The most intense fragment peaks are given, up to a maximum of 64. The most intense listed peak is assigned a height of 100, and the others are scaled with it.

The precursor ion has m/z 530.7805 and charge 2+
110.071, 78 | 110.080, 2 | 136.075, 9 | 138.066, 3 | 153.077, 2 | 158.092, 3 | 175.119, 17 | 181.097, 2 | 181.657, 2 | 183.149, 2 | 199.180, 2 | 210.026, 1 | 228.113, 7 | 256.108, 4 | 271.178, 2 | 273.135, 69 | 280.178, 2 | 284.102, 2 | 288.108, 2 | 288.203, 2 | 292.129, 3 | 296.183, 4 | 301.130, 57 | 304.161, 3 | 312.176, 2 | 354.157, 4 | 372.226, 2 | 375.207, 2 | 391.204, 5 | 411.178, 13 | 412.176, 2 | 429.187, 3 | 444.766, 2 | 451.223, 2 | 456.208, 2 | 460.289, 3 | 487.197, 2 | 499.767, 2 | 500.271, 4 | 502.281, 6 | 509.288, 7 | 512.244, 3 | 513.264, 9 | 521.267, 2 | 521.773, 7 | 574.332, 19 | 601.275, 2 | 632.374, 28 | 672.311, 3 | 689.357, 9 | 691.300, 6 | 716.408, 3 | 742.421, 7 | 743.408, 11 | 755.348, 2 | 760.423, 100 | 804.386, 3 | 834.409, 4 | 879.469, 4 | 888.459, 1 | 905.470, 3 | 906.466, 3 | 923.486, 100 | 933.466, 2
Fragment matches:
y_1 +R: 175.119
y_2 +L: 288.203
y_4 +AT: 460.289
y_6 +TA: 632.374
y_7 +Q: 760.423
y_8 +Y: 923.486
b_2 +HY: 301.130
b_3 +Q: 429.187
b_5 +TA: 601.275
b_6 +A: 672.311
y_1-17: 158.092
y_2-17: 271.178
y_3-17: 372.226
y_7-18: 742.421
y_7-17: 743.408
y_8-17: 906.466
b_3-18: 411.178
b_7-18: 755.348
a_2: 273.135
parent-18^2: 521.773
int(YQ): 292.129
Imm-H: 110.071
Imm-Y: 136.075
Match: HYQTAATLR
Probability: 99%
Modified residues: none; Molecular formula: C46H73N15O14; Error: +0.3 ppm; Share of listed intensity explained: 78%; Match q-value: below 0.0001; Source protein: L-gulono-1,4-lactone dehydrogenase (Rv1771, P9WIT3); Location: 387-395; Organism: Mycobacterium tuberculosis; Precursor neutral mass: 1059.546 Da; Residues the ladder does not order: T4-A5

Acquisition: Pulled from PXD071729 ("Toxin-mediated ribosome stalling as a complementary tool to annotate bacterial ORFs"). Taxonomy: Mycobacterium tuberculosis H37Rv. Enzymatic digestion was performed using trypsin. Which instrument? Orbitrap Eclipse.